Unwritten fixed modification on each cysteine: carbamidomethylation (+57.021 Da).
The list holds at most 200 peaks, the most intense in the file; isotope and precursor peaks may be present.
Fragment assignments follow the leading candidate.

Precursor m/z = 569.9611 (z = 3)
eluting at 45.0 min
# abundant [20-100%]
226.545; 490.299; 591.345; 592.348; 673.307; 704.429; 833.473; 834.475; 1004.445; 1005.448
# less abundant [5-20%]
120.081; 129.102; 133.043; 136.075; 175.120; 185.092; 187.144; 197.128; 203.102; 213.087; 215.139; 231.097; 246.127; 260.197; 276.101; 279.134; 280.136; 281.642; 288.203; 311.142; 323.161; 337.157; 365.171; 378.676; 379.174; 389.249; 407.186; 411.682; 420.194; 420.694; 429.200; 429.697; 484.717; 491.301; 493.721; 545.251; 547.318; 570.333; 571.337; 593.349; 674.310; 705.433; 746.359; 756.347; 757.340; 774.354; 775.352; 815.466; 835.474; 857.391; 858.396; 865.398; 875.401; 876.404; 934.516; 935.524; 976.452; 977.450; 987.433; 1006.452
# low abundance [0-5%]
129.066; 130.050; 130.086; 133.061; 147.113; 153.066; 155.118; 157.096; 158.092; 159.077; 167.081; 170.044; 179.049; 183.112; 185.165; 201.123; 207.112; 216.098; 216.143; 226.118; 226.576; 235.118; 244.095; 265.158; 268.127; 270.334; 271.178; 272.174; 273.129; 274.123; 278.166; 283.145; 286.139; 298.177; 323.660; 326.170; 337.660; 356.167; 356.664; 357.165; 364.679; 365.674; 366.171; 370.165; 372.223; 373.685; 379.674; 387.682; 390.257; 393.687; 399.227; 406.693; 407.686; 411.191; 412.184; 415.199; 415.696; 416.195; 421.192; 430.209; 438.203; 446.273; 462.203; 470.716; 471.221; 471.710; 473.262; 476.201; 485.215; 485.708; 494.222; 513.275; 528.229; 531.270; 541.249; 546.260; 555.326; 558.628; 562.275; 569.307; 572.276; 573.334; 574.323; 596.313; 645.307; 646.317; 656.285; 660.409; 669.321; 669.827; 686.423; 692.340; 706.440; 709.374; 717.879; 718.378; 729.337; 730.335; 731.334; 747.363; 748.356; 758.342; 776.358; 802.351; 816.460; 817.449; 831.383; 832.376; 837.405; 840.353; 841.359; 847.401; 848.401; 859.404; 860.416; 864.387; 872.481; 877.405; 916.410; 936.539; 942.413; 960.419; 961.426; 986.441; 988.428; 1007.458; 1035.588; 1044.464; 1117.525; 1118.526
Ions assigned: 133.043 (a1), 158.092 (y1-NH3), 175.120 (y1), 185.092 (internal-TT-H2O), 187.144 (internal-IT-CO), 197.128 (internal-IT-H2O), 203.102 (internal-TT), 213.087 (internal-TE-H2O), 215.139 (internal-IT), 216.143 (internal-IT 13C), 231.097 (internal-TE), 246.127 (a2), 271.178 (y2-NH3), 273.129 (b4++), 274.123 (b2), 288.203 (y2), 337.157 (b5++), 337.660 (b5++ 13C), 372.223 (y3-NH3), 378.676 (b6-H2O++), 379.174 (b6-H2O++ 13C), 379.674 (b6-H2O++ 13C2), 387.682 (b6++), 389.249 (y3), 429.200 (b7-H2O++), 429.697 (b7-H2O++ 13C), 438.203 (b7++), 490.299 (y4), 491.301 (y4 13C), 493.721 (b8-H2O++), 494.222 (b8-H2O++ 13C), 513.275 (internal-LRDQ), 528.229 (b4-NH3), 545.251 (b4), 573.334 (y5-H2O), 574.323 (y5-NH3), 591.345 (y5), 592.348 (y5 13C), 593.349 (y5 13C2), 656.285 (b5-NH3), 673.307 (b5), 674.310 (b5 13C), 686.423 (y6-H2O), 704.429 (y6), 705.433 (y6 13C), 706.440 (y6 13C2), 709.374 (y12-NH3++), 717.879 (y12++), 718.378 (y12++ 13C), 746.359 (a6), 747.363 (a6 13C), 756.347 (b6-H2O), 757.340 (b6-NH3), 758.342 (b6-NH3 13C), 774.354 (b6), 775.352 (b6 13C), 776.358 (b6 13C2), 815.466 (y7-H2O), 833.473 (y7), 834.475 (y7 13C), 835.474 (y7 13C2), 857.391 (b7-H2O), 858.396 (b7-H2O 13C), 859.404 (b7-H2O 13C2), 875.401 (b7), 876.404 (b7 13C), 877.405 (b7 13C2), 934.516 (y8), 935.524 (y8 13C), 976.452 (a8), 977.450 (a8 13C), 986.441 (b8-H2O), 987.433 (b8-NH3), 988.428 (b8-NH3 13C), 1004.445 (b8), 1005.448 (b8 13C), 1006.452 (b8 13C2), 1007.458 (b8 13C3), 1117.525 (b9), 1118.526 (b9 13C)
Best hit: CLRDQTTEITTTLR
Probability correct: 0.99
Runners-up: nothing close
Mods: only the fixed ones
Calculated mass: 1706.8621 Da
Precursor error: -0.4 ppm
Backbone bonds with an ion: 11 of 13
From protein: Ig-like domain (Group 3) (CBS1_04245, A0ABX5QRR5)
Order not shown by the fragments: C1-L2, R3-D4

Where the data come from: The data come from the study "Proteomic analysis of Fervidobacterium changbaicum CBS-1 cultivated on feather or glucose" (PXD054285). The sample analysed here came from Fervidobacterium changbaicum. Comparative shotgun proteomics of the thermophilic bacterium Fervidobacterium changbaicum CBS-1 grown anaerobically on chicken feather or glucose as sole carbon source. Cellular proteome and exoproteome were analysed to find enzymes involved in feather keratin degradation. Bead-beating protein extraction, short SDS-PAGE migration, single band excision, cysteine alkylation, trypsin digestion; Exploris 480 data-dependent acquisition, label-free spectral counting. Recorded for this sample: strain: CBS-1; genome: CP026721. The protein sample was treated with trypsin for digestion. MS instrument: Orbitrap Exploris 480.